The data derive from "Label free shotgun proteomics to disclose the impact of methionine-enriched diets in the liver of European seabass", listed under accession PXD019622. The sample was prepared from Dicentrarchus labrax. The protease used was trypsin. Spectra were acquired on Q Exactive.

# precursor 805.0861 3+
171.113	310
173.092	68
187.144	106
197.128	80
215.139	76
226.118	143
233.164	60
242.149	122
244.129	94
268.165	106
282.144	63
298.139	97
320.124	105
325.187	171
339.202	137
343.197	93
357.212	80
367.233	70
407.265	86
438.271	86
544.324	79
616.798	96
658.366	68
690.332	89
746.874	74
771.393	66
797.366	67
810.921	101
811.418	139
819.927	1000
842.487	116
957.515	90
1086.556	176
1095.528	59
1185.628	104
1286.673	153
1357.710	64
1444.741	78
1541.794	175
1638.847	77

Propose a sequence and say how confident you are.
VAATLFGDPPSATVEDALNHFLK, secure

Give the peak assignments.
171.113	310 b2
173.092	68 int. AT
187.144	106 int. TL-CO
197.128	80 int. TL-H2O
215.139	76 int. TL
226.118	143 int. AAT-H2O
233.164	60 ?
242.149	122 b3
244.129	94 int. AAT
268.165	106 ?
282.144	63 int. PPS
298.139	97 ?
320.124	105 int. FGD
325.187	171 b4-H2O
339.202	137 ?
343.197	93 b4
357.212	80 int. AATL
367.233	70 ?
407.265	86 y3
438.271	86 b5-H2O
544.324	79 y4
616.798	96 ?
658.366	68 y5
690.332	89 ?
746.874	74 ?
771.393	66 y14^2
797.366	67 ?
810.921	101 y15-H2O^2
811.418	139 y15-NH3^2
819.927	1000 y15^2
842.487	116 y7
957.515	90 y8
1086.556	176 y9
1095.528	59 ?
1185.628	104 y10
1286.673	153 y11
1357.710	64 y12
1444.741	78 y13
1541.794	175 y14
1638.847	77 y15